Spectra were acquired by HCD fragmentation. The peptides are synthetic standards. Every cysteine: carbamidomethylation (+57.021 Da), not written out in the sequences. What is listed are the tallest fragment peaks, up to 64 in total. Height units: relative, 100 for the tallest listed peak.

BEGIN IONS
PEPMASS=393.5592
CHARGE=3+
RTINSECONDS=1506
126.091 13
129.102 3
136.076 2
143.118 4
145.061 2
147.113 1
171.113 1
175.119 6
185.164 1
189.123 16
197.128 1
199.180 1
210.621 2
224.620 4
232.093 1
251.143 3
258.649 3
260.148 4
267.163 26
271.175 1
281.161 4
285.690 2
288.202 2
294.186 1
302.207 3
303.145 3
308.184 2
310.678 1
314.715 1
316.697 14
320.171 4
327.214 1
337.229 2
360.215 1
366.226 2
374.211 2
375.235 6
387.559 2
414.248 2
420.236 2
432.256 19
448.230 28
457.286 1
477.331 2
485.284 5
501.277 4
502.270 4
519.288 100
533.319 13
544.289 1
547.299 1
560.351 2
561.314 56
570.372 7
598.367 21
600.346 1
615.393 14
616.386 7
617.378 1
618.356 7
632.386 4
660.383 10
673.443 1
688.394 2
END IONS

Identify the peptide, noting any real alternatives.
YRQLVSGSLR (99%)

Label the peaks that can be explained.
136.08 is Y immonium, 145.06 is int. SG, 175.12 is y1, 224.62 is b3 2+, 232.09 is int. SGS, 251.14 is y5-H2O 2+, 260.15 is y5 2+, 271.18 is y2-NH3, 281.16 is b4 2+, 288.20 is y2, 303.15 is b2-NH3, 320.17 is b2, 366.23 is y7 2+, 374.21 is b6 2+, 375.24 is y3, 387.56 is prec-H2O 3+, 414.25 is y4-H2O, 420.24 is a3, 432.26 is y4, 448.23 is b3, 501.28 is y5-H2O, 519.29 is y5, 533.32 is a4, 544.29 is b4-NH3, 561.31 is b4, 600.35 is y6-H2O, 618.36 is y6, 632.39 is a5, 660.38 is b5